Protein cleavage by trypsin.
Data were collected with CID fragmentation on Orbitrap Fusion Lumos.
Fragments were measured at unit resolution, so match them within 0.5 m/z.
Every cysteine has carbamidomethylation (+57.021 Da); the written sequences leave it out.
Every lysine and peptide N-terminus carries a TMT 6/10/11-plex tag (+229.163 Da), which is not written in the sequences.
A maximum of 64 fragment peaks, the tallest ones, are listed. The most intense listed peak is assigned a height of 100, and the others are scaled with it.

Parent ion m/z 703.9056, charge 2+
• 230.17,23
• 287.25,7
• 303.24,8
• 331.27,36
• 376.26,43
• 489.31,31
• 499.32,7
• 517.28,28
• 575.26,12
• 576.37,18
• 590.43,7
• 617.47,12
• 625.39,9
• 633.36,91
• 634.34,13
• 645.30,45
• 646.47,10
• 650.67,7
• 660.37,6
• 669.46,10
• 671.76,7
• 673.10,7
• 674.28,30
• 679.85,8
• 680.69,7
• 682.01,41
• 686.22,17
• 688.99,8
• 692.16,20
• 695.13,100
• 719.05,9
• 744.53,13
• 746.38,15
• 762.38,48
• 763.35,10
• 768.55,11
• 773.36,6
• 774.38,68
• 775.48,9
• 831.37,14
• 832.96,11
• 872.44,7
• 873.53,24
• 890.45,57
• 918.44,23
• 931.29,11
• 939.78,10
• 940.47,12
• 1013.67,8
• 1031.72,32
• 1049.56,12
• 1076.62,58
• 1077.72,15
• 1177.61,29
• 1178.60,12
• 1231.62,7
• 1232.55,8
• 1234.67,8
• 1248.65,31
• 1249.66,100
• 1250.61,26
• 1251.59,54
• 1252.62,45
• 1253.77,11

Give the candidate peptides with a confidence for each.
* TWQEGSLK - very high, 99%

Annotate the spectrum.
695.13,precursor-H2O++
633.36,y4+
774.38,b4+
1076.62,y7+
890.45,y6+
762.38,y5+
645.30,b3+
376.26,y1+
331.27,b1+
489.31,y2+ or a2+
517.28,b2+
873.53,y6-NH3+
918.44,b6+
576.37,y3+
746.38,a4+
1077.72,y7+ 13C
831.37,b5+
634.34,y4+ 13C
617.47,a3+
646.47,b3+ 13C
763.35,y5+ 13C
775.48,b4+ 13C
303.24,a1+
499.32,b2-H2O+
872.44,y6-H2O+

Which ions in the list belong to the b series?
b1, b2, b3, b4, b5 and b6.

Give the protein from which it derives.
Glutathione S-transferase P (GSTP1, P09211), residues 38 to 45.